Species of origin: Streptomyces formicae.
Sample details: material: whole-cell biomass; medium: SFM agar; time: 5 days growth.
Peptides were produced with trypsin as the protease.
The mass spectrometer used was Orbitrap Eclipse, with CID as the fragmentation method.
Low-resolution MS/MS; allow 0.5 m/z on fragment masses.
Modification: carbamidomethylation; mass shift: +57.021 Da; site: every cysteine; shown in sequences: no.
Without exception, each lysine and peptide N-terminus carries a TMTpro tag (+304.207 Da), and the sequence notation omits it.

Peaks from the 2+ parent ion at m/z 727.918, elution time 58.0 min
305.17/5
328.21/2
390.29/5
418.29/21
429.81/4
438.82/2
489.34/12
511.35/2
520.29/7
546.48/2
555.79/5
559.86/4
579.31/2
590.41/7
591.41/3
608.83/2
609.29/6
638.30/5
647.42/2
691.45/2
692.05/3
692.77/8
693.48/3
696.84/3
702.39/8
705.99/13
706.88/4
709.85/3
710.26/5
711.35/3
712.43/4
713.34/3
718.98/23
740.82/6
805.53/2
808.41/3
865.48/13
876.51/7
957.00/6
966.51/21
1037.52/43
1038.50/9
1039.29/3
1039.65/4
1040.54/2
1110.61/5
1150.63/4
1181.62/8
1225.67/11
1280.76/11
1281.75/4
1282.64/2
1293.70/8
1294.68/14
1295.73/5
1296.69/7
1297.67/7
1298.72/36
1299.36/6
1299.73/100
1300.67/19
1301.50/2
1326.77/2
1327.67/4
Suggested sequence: LATGGTAYAAVR (prob. 0.99)
Chemical formula: C58[13C]7H108N16[15N]2O19
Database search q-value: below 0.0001
Species: Streptomyces formicae
Precursor neutral mass: 1453.821 Da
Order taken from the database: G5-T6, Y8-A9
Fragment annotation: 579.31 [y5], 808.41 [y8], 865.48 [y9], 966.51 [y10], 1037.52 [y11], 418.29 [b1], 489.34 [b2], 590.41 [b3], 647.42 [b4], 805.53 [b6], 876.51 [b7], 1110.61 [b9], 1181.62 [b10], 1280.76 [b11], 328.21 [y3-NH3], 390.29 [a1], 718.98 [parent-H2O^2], 591.41 [b3 isotope], 1038.50 [y11 isotope], 1281.75 [b11 isotope]